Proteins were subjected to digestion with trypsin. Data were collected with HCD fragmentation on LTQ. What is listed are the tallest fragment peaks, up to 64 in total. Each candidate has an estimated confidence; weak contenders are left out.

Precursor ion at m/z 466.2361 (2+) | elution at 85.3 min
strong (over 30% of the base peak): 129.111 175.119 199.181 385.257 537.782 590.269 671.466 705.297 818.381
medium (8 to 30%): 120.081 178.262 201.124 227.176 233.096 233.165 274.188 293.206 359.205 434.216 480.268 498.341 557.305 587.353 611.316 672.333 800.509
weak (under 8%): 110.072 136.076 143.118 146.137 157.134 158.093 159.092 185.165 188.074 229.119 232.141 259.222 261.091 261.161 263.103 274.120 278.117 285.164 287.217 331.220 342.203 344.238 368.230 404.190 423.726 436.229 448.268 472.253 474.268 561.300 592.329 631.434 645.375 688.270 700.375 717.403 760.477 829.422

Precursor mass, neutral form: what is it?
With 1.00728 as the proton mass, (m/z − 1.00728) × 2 = 930.458 Da.

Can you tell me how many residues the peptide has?
The peptide has 7 residues.

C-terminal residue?
Arginine (R).

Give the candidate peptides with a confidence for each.
ILDWNDR
Confidence in the match: high, 99%
Next best: none in contention

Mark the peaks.
ion	m/z
y1	175.12
y3	404.19
y4	590.27
y5	705.30
y6	818.38
b2	227.18
b3	342.20
y1-NH3	158.09
y5-NH3	688.27
a2	199.18
imm. W	159.09

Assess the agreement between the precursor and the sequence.
Since the calculated m/z is 466.2352, the error works out to +1.8 ppm.

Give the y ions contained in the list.
y1, y3, y4, y5 and y6.